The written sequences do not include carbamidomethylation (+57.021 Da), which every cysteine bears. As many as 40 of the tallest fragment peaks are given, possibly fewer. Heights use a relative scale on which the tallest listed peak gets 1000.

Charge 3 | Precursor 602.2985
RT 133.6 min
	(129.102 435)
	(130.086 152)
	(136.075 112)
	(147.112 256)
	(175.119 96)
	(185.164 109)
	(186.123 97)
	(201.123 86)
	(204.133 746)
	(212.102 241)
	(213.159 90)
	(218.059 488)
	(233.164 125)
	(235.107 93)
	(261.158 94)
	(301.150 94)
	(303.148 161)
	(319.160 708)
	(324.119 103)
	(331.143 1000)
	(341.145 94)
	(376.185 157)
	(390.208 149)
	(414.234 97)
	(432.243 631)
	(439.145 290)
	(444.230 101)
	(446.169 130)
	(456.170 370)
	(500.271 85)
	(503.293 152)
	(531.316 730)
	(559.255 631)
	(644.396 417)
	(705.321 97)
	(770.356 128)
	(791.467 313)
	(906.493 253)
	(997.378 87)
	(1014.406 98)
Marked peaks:
  147.112 y(1)
  204.133 y(2)
  319.160 y(3)
  432.243 y(4)
  531.316 y(5)
  644.396 y(6)
  791.467 y(7)
  906.493 y(8)
  218.059 b(2)
  331.143 b(3)
  444.230 b(4)
  559.255 b(5)
  770.356 b(7)
  1014.406 b(9)
  129.102 y(1)-18
  130.086 y(1)-17
  186.123 y(2)-18
  301.150 y(3)-18
  414.234 y(4)-18
  997.378 b(9)-17
  303.148 a(3)
  185.164 int(LV-28)
  212.102 int(PN)
  213.159 int(LV)
  233.164 int(FL-28)
  261.158 int(FL)
  341.145 int(PNE)
  376.185 int(DFL)
  456.170 int(DPNE)
Likeliest peptide: CGILDPNEDFLVIDGK
ID confidence: confident
Other candidates: none
PTMs: only the fixed ones
Formula: C79H125N19O27S
Monoisotopic mass: 1803.8713 Da
Mass error: +1.3 ppm
Backbone bonds with an ion: 13 of 15
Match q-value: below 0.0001
Observed mass: 1803.874 Da

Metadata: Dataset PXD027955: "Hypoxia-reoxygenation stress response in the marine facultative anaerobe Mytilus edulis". The material is from Mytilus edulis. Conditions of this sample: material: digestive gland mitochondria; extract: phosphoprotein enrichment; treatment: hypoxia-reoxygenation (10 min anoxia, 15 min reoxygenation). Peptides were produced with trypsin as the protease. Measurements were performed with Q Exactive as the instrument.